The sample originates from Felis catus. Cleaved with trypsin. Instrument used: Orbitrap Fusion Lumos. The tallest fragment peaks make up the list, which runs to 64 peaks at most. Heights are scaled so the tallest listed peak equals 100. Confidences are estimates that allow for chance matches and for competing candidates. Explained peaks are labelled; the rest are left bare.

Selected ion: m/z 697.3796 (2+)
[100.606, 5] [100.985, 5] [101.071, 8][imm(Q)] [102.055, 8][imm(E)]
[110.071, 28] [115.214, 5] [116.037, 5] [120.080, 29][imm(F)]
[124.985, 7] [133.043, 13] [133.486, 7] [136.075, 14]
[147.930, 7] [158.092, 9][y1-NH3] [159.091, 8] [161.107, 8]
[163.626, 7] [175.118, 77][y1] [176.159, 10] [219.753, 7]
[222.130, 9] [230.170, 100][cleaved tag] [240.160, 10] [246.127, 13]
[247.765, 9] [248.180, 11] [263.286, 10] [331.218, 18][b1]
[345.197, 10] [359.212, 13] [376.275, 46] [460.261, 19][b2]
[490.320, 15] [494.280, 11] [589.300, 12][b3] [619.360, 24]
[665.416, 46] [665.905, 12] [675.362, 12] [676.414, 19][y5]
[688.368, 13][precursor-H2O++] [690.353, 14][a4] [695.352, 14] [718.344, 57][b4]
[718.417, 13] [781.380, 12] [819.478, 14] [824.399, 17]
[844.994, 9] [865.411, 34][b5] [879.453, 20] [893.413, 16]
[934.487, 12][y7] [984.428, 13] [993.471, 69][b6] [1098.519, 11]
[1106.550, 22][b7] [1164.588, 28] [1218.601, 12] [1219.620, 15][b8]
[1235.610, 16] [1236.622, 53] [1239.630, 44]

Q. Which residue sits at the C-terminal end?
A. R (arginine).

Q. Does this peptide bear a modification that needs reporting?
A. Yes. To be listed: a TMT 6/10/11-plex tag on the N-terminus.

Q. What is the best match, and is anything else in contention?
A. [TMT6plex]-TEEEFQLLR
ID confidence: very high, 99%
Looks chimeric with: [TMT6plex]-TYSNEC[Carbamidomethyl]LLC[Carbamidomethyl]VENK[TMT6plex] [z=3] - 376.275 is y1, 490.320 is y2, 494.280 is b2, 619.360 is y3, 695.352 is b4, 824.399 is b5, 984.428 is b6